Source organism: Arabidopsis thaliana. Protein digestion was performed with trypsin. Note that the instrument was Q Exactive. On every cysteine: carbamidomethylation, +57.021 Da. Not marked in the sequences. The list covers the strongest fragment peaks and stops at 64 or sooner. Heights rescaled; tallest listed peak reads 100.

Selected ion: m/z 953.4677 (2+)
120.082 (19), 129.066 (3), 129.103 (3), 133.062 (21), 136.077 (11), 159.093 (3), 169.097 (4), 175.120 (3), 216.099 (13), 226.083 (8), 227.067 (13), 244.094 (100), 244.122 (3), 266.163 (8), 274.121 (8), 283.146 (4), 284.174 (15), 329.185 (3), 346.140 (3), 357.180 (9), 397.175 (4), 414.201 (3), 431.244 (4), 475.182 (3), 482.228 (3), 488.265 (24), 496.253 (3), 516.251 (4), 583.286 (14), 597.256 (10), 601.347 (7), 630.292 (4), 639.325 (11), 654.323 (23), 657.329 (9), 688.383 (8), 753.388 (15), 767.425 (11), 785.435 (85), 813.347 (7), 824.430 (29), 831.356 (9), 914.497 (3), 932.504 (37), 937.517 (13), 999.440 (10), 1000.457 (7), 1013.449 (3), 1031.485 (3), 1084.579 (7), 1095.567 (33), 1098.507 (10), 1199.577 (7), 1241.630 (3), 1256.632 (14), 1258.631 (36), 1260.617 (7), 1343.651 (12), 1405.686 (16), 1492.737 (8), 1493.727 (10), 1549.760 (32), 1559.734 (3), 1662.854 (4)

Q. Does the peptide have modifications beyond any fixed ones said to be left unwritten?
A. No, none.

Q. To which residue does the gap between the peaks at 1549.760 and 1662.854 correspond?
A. The distance between the peaks is 113.094, which fits the residue mass of leucine or isoleucine (L/I), 113.084.

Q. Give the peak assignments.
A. 284.174 y2 +HK, 431.244 y3 +F, 488.265 y4 +G, 601.347 y5 +L, 688.383 y6 +S, 785.435 y7 +P, 932.504 y8 +F, 1095.567 y9 +Y, 1258.631 y10 +Y, 1492.737 y12 +SF, 1549.760 y13 +G, 1662.854 y14 +I, 244.094 b2 +DQ, 357.180 b3 +I, 414.201 b4 +G, 129.103 y1-H2O, 266.163 y2-H2O, 767.425 y7-H2O, 914.497 y8-H2O, 226.083 b2-H2O, 227.067 b2-NH3, 397.175 b4-NH3, 630.292 b6-H2O, 216.099 a2, 329.185 a3, 639.325 internal PSLGFH, 120.082 imm F, 136.077 imm Y

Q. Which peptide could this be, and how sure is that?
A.
1. DQIGSFYYFPSLGFHK 99%

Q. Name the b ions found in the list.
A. b2, b3 and b4.

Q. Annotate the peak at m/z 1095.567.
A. m/z 1095.567 = y9; the last 9 residues (YFPSLGFHK), charge 1+.

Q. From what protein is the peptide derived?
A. Uncharacterized protein (C24_LOCUS2236, A0A5S9VG21), residues 120 to 135; the same sequence is also encoded elsewhere (other genes: 8).